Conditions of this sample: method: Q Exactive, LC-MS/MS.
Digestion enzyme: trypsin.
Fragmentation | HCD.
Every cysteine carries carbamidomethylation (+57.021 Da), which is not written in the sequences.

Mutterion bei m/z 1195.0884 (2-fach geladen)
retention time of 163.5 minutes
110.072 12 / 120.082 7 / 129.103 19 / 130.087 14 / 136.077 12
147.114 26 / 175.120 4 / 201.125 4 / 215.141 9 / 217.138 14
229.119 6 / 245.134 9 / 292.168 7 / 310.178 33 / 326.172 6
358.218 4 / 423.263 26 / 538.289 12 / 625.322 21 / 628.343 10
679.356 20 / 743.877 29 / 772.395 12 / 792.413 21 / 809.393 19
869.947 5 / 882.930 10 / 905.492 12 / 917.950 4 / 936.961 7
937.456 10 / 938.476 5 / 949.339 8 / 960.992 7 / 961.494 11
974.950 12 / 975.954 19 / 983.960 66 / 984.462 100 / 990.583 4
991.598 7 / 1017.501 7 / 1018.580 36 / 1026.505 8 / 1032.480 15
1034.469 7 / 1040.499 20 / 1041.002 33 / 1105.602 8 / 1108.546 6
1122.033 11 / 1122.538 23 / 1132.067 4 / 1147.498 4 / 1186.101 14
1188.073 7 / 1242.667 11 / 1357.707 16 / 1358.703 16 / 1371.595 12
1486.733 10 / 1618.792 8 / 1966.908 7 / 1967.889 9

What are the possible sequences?
MIIYRDLISHDEMFSDIYK
ID confidence: 99%
Other possibilities: nothing close

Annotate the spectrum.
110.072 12 imm(H) / 120.082 7 imm(F) / 129.103 19 y1-H2O / 130.087 14 y1-NH3 / 136.077 12 imm(Y)
147.114 26 y1 / 175.120 4 none / 201.125 4 int(IS) / 215.141 9 none / 217.138 14 a2
229.119 6 int(DL) / 245.134 9 b2 / 292.168 7 y2-H2O / 310.178 33 y2 / 326.172 6 none
358.218 4 b3 / 423.263 26 y3 / 538.289 12 y4 / 625.322 21 y5 / 628.343 10 none
679.356 20 b11²⁺ / 743.877 29 b12²⁺ / 772.395 12 y6 / 792.413 21 b6 / 809.393 19 b13²⁺
869.947 5 none / 882.930 10 b14²⁺ / 905.492 12 b7 / 917.950 4 none / 936.961 7 none
937.456 10 none / 938.476 5 none / 949.339 8 none / 960.992 7 none / 961.494 11 none
974.950 12 b16-H2O²⁺ / 975.954 19 none / 983.960 66 b16²⁺ / 984.462 100 b16²⁺+i / 990.583 4 a8
991.598 7 none / 1017.501 7 none / 1018.580 36 b8 / 1026.505 8 none / 1032.480 15 y8
1034.469 7 none / 1040.499 20 b17²⁺ / 1041.002 33 b17²⁺+i / 1105.602 8 b9 / 1108.546 6 none
1122.033 11 b18²⁺ / 1122.538 23 b18²⁺+i / 1132.067 4 none / 1147.498 4 y9 / 1186.101 14 none
1188.073 7 none / 1242.667 11 b10 / 1357.707 16 b11 / 1358.703 16 b11+i / 1371.595 12 y11
1486.733 10 b12 / 1618.792 8 none / 1966.908 7 b16 / 1967.889 9 none

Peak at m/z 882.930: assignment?
m/z 882.930, ion b14²⁺, the first 14 residues (MIIYRDLISHDEMF), charge 2+.

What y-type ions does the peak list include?
y1, y2, y3, y4, y5, y6, y8, y9 and y11.

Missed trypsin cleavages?
Yes, 1: after R5.

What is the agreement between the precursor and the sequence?
The expected m/z is 1195.0820, making the error +5.4 ppm.